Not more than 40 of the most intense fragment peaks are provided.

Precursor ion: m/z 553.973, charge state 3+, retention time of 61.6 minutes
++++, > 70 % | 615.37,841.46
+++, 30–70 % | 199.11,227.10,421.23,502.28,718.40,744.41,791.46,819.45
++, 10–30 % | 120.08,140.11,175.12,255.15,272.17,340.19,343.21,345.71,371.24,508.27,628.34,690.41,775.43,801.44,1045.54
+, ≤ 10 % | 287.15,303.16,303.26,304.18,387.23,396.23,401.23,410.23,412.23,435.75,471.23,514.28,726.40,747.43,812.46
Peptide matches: {"FRFGPLTPELMVPR": 0.99}
Modifications: none; Chemical formula: C78H122N20O18S; Backbone bonds with an ion: 11 of 13; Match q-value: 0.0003; Source protein: Replication factor C subunit 5 (RFC5, P40937); Organism: Homo sapiens; Measured neutral mass: 1658.897 Da; Residues whose order the peaks leave open: F1-R2, F3-G4
Fragment assignments: 615.37 [y5] | 841.46 [y7] | 502.28 [y4] | 744.41 [y6] | 421.23 [y7^2] | 819.45 [b7] | 227.10 [int(PE)] | 718.40 [b6] | 791.46 [a7] | 199.11 [int(TP)] | 801.44 [b7-H2O] | 272.17 [y2] | 690.41 [a6] | 371.24 [y3] | 120.08 [imm. F] | 508.27 [b4] | 340.19 [int(PEL)] | 255.15 [y2-NH3] | 175.12 [y1] | 1045.54 [b9] | 410.23 [b7^2] | 303.16 [b5^2] | 726.40 [y6-H2O] | 287.15 [b2-NH3] | 471.23 [int(PELM)] | 401.23 [b7-H2O^2] | 304.18 [b2] | 514.28 [b9-H2O^2] | 412.23 [y7-H2O^2]

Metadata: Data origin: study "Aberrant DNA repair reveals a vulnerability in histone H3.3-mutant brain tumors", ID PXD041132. Organism: Homo sapiens. Recorded for this sample: strain: U2OS; material: cells (histone gel bands from total extract). Proteins were proteolysed with trypsin. Setup: Q Exactive HF, HCD.